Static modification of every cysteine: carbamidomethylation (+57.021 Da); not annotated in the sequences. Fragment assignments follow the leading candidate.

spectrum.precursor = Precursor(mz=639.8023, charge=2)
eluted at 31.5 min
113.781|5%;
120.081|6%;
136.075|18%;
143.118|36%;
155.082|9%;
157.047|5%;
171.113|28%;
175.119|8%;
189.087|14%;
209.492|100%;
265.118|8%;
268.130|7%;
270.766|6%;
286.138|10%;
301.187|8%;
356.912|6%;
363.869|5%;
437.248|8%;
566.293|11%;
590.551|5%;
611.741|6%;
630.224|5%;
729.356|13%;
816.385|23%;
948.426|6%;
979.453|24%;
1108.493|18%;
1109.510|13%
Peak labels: 175.119 -> y1 | 437.248 -> y3 | 566.293 -> y4 | 729.356 -> y5 | 816.385 -> y6 | 979.453 -> y7 | 1108.493 -> y8 | 171.113 -> b2 | 143.118 -> a2 | 136.075 -> imm Y
Proposed peptide: AVEYSYEYVR (confidence 0.99)
Calculated monoisotopic mass: 1277.5928 Da | Precursor mass error: -2.2 ppm | Cleavages seen: 7 of 9 | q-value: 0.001 | Source protein: Protein dcd1A (dcd1A, Q55BZ5) | Residues: 315-324 | Measured neutral mass: 1277.590 Da | Order not fixed by the main ion series: A1-V2, Y8-V9

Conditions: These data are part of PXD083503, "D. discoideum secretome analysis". Species: Dictyostelium discoideum. Cells starved 6 h at 50 million cells/mL in phosphate buffer-sorbitol with CaCl2; supernatant cleared by successive centrifugations and 0.22 µm filtration; proteins identified by ESI-LC-MS/MS on a Q Exactive. Experimental condition: material: culture supernatant (secretome); treatment: starvation; time: 6 h; medium: phosphate buffer-sorbitol with 100 µM CaCl2. Protein cleavage by trypsin. Instrument for these spectra: Q Exactive.